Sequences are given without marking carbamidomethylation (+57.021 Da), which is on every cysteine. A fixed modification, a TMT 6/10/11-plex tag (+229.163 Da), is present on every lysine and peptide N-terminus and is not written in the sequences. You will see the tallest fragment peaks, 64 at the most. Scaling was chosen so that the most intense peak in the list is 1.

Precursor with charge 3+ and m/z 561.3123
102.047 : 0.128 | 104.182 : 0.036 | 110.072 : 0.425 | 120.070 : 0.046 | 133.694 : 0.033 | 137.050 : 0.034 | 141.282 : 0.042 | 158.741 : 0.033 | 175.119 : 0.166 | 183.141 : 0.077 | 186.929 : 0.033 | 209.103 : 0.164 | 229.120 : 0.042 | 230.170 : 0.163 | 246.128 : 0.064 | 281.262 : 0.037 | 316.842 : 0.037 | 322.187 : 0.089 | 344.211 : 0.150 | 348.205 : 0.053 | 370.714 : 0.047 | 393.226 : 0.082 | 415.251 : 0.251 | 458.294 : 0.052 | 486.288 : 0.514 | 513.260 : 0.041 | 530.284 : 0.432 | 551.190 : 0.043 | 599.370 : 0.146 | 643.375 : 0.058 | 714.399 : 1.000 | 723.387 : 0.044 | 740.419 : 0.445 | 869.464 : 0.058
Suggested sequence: NAALDVEPIHAFR
Match confidence: 0.99
Monoisotopic mass: 1680.9150 Da; Explained intensity: 86%; Bond coverage: 11 of 12; Taxon: Homo sapiens; Precursor neutral mass: 1680.915 Da
Peak identities:
- 175.119: y1
- 322.187: y2
- 393.226: y3
- 530.284: y4
- 740.419: y6
- 370.714: y6++
- 869.464: y7
- 344.211: b1
- 415.251: b2
- 486.288: b3
- 599.370: b4
- 714.399: b5
- 513.260: y4-NH3
- 723.387: y6-NH3
- 458.294: a3
- 209.103: int. HA
- 229.120: int. LD
- 348.205: int. PIH
- 110.072: imm(H)
- 230.170: whole tag

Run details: The sample under study is from Homo sapiens. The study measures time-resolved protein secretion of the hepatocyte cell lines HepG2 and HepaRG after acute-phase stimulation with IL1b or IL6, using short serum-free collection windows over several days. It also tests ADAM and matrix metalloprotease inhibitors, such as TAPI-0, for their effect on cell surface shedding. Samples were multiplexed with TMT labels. Sample details: material: secretome (cell culture supernatant). Protease used: trypsin. Measured on Q Exactive.